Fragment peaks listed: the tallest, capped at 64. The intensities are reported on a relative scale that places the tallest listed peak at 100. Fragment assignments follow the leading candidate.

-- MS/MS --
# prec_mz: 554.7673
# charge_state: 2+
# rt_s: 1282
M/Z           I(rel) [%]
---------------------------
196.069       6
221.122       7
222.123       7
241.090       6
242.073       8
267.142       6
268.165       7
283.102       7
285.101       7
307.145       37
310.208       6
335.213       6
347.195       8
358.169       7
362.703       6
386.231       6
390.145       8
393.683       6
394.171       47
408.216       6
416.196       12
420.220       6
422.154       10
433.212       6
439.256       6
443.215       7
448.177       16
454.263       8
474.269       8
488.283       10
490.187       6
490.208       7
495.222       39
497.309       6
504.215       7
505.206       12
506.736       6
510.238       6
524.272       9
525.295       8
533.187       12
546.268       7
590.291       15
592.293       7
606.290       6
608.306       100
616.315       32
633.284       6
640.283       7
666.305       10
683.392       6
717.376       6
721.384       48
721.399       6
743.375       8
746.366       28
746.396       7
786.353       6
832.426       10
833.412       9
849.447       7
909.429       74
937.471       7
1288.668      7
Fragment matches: 307.145 = y2; 394.171 = y3; 495.222 = y4; 608.306 = y5; 721.384 = y6; 849.447 = y7; 590.291 = y5-H2O; 832.426 = y7-NH3; 242.073 = b3-H2O
Proposed sequence: DGSQILTSC(cam)K (prob. 0.99)
PTMs: carbamidomethylation on C9; Monoisotopic mass: 1107.5230 Da; Error: -2.7 ppm; Matched intensity: 38%; Bond coverage: 6 of 9; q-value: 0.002; Order not fixed by the main ion series: D1-S3, C9-K10

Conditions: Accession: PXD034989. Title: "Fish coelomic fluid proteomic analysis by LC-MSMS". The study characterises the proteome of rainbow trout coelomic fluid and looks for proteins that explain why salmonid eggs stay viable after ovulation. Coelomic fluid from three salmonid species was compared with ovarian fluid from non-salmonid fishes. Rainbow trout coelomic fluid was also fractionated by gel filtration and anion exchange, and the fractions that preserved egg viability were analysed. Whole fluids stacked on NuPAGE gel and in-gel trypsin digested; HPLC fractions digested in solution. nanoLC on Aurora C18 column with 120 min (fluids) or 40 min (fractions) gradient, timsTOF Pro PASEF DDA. Proteolysis was carried out with trypsin. Spectrometer: timsTOF Pro.